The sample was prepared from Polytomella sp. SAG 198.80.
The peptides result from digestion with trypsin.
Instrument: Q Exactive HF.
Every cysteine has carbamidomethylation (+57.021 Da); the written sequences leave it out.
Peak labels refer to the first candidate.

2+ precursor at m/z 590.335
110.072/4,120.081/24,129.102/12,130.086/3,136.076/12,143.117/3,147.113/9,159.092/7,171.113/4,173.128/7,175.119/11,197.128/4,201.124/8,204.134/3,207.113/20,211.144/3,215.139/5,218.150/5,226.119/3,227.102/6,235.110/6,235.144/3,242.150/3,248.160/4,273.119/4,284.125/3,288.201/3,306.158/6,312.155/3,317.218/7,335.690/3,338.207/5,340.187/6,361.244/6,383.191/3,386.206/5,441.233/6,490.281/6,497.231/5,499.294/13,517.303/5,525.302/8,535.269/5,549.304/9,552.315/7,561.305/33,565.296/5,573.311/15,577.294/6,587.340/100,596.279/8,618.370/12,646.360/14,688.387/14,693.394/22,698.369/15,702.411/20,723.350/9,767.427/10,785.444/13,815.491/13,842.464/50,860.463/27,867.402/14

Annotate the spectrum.
129.102 → y1-18
130.086 → y1-17
147.113 → y1
197.128 → a2
207.113 → b2-18
248.160 → y2
335.690 → y6-18^2
338.207 → b3
340.187 → int PEL
361.244 → y3
441.233 → int TPEL
587.340 → y5
688.387 → y6
767.427 → y7-18
785.444 → y7
842.464 → y8

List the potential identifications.
1) [Gln->pyro-Glu]-QLLGPTPELTK 0.99